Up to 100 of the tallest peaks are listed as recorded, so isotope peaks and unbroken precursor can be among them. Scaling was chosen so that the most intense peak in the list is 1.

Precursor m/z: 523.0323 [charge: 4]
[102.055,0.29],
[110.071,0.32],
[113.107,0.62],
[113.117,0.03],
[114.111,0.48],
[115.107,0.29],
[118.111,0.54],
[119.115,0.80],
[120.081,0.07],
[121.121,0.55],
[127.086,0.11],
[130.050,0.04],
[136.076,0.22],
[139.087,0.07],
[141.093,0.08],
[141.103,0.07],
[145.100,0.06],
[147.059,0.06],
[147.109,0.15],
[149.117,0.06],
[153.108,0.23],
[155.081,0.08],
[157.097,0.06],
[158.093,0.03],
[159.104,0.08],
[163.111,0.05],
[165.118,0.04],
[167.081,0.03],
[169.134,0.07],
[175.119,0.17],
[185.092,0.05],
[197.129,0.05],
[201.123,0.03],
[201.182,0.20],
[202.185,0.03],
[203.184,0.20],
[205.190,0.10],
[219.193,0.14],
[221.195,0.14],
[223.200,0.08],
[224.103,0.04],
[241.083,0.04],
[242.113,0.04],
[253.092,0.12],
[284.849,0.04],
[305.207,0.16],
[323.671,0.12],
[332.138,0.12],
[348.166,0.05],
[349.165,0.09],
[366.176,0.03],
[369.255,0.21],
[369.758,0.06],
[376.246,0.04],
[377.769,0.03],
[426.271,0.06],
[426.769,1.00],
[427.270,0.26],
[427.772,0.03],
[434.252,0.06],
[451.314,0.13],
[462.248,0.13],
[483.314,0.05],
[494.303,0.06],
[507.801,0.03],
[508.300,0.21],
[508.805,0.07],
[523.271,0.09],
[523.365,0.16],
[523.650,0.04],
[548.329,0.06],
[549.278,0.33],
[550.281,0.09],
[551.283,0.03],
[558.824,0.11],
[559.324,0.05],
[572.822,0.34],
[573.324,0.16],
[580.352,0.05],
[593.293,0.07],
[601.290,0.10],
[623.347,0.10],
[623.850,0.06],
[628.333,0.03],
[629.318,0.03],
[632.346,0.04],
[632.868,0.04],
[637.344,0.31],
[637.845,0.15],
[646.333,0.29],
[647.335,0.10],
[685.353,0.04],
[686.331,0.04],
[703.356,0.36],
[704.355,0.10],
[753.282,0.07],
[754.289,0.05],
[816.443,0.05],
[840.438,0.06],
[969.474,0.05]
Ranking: {"(itraq8)-K(itraq8)DYEEIGPSIC(pam)R": 0.90}
PTMs: an iTRAQ 8-plex tag on the N-terminus, an iTRAQ 8-plex tag on K1 and propionamide on C11 | Molecular formula: C77[13C]14H149N23[15N]2O28S | Precursor mass error: -6.4 ppm | Intensity explained: 67% | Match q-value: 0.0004 | Source protein: Actin-related protein 3 (ACTR3, A0A8C2N4M3) | Position in protein: 398-409 | Order not fixed by the main ion series: none
Identified fragments:
| m/z | ion |
|---|---|
| 102.055 | immonium E |
| 113.107 | reporter ion |
| 113.117 | reporter ion |
| 114.111 | reporter ion |
| 115.107 | reporter ion |
| 118.111 | reporter ion |
| 119.115 | reporter ion |
| 121.121 | reporter ion |
| 127.086 | internal GP-CO |
| 136.076 | immonium Y |
| 155.081 | internal GP |
| 157.097 | internal PS-CO |
| 158.093 | y1-NH3 |
| 167.081 | internal PS-H2O |
| 175.119 | y1 |
| 185.092 | internal PS |
| 201.123 | internal SI |
| 224.103 | internal GPS-H2O |
| 242.113 | internal GPS |
| 323.671 | y5^2 |
| 332.138 | y2-NH3 |
| 349.165 | y2 |
| 369.255 | b1^2 |
| 369.758 | b1^2 M+1 |
| 426.769 | b2^2 |
| 427.270 | b2^2 M+1 |
| 427.772 | b2^2 M+2 |
| 462.248 | y3 |
| 508.300 | b3^2 |
| 508.805 | b3^2 M+1 |
| 549.278 | y4 |
| 550.281 | y4 M+1 |
| 551.283 | y4 M+2 |
| 572.822 | b4^2 |
| 573.324 | b4^2 M+1 |
| 628.333 | y5-H2O |
| 629.318 | y5-NH3 |
| 637.344 | b5^2 |
| 637.845 | b5^2 M+1 |
| 646.333 | y5 |
| 647.335 | y5 M+1 |
| 685.353 | y6-H2O |
| 686.331 | y6-NH3 |
| 703.356 | y6 |
| 704.355 | y6 M+1 |
| 816.443 | y7 |

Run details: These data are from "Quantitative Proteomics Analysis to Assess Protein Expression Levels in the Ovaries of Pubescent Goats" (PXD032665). The sample was obtained from Capra hircus. Sample conditions: strain: Anhui white goat; material: ovary; itraq mix: prepubertal and pubertal ovaries. The protein sample was treated with trypsin for digestion. Measurements were performed with Q Exactive HF as the instrument.